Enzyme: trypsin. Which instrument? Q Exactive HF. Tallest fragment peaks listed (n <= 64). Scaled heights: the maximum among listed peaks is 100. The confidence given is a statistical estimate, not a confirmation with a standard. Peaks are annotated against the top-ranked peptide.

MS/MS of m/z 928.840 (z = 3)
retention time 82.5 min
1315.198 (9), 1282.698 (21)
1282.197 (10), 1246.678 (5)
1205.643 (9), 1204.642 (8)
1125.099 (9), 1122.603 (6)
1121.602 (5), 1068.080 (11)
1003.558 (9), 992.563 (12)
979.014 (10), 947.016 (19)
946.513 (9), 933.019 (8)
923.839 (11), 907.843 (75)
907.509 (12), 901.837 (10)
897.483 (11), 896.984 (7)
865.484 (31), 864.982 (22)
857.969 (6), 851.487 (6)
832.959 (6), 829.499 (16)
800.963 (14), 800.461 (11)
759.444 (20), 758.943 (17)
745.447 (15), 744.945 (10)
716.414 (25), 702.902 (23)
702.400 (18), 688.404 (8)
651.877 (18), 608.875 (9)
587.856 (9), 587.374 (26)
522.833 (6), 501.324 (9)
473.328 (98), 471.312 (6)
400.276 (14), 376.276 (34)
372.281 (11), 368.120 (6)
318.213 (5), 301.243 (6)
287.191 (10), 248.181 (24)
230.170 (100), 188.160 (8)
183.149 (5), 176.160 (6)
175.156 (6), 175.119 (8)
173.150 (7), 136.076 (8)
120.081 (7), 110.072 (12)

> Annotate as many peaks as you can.
y1 376.276, y2 473.328, y3 587.374, y4 716.414, y5 829.499, y6 992.563, y7 1121.602, b1 287.191, b2 400.276, b3 501.324, b5^2 522.833, b7^2 651.877, b8^2 702.400, b9^2 758.943, b11^2 896.984, y8-CH4SO 1204.642, a2 372.281, precursor-CH4SO^3 907.509, immonium Y 136.076, intact tag 230.170, b8^2 isotope 702.902, b9^2 isotope 759.444, b11^2 isotope 897.483, y7 isotope 1122.603, y8-CH4SO isotope 1205.643

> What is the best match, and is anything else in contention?
[TMT6plex]-GITWK[TMT6plex]EETLM[Oxidation]EYLENPK[TMT6plex]
Match confidence: 99%

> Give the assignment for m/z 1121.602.
The signal at m/z 1121.602 corresponds to y7, namely the last 7 residues (EYLENPK), charge 1+.

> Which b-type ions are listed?
b1, b2, b3, b5, b7, b8, b9 and b11.